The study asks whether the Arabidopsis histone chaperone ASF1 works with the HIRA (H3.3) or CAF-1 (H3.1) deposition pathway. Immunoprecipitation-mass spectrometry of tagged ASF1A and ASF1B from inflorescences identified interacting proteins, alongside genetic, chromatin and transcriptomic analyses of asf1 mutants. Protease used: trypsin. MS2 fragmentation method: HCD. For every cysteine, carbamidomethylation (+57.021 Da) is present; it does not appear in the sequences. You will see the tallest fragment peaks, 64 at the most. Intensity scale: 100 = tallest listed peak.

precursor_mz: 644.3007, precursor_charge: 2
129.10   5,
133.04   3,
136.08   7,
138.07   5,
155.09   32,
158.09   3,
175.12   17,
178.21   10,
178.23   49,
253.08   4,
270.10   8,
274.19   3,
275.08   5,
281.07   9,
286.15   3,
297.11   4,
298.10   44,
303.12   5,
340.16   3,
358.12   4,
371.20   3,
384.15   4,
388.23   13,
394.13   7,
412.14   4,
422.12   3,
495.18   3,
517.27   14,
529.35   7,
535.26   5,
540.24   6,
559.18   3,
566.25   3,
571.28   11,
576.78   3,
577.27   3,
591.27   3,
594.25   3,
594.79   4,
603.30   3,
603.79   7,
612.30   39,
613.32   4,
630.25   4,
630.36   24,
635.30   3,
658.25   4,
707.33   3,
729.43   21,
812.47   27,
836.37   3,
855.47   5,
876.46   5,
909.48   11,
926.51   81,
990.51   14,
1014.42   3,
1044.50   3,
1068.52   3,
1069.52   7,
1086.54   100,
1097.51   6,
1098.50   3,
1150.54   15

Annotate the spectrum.
1086.54: y9-CH4SO
926.51: y8-CH4SO
298.10: b2
612.30: precursor-CH4SO++
812.47: y7-CH4SO
630.36: y5
729.43: y6
175.12: y1
1150.54: y9
990.51: y8
517.27: y4
388.23: y3
270.10: a2
394.13: b3-H2O
876.46: y7
412.14: b3
658.25: b5
384.15: a3
422.12: int CNM[+15.9949]
133.04: Imm-C(cam)
495.18: b4-CH4SO
836.37: b7-CH4SO
274.19: y2
559.18: b4
707.33: b6-CH4SO
371.20: y3-NH3
1014.42: b8
158.09: y1-NH3
594.25: b5-CH4SO

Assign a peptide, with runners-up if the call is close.
#1 HCNM[+15.9949]VLENVR (secure)

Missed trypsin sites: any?
No, none.

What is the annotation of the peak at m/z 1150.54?
m/z 1150.54 is due to y9, that is, the last 9 residues (CNMVLENVR), charge 1+.

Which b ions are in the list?
b2, b3, b4, b5 and b8.

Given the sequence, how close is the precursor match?
The calculated m/z equals 644.3003; accordingly, the error equals +0.7 ppm.